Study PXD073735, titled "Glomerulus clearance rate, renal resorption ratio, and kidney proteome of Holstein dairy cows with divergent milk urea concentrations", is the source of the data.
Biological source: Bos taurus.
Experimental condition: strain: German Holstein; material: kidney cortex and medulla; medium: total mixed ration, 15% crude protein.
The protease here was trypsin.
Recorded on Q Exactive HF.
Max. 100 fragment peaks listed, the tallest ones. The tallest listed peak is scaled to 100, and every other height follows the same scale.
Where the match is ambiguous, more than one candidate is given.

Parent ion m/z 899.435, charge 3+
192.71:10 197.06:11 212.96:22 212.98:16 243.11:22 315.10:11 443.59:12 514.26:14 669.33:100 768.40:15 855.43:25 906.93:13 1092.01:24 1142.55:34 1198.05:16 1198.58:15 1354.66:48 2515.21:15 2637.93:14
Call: GINQTGDQASQNKPSSDLSVPGNPER
Conf.: tentative
Labelled peaks: y6 669.33; y7 768.40; y8 855.43; y13 1354.66; y21²⁺ 1092.01; y22²⁺ 1142.55; b5 514.26; y23-NH3²⁺ 1198.05; int NQ 243.11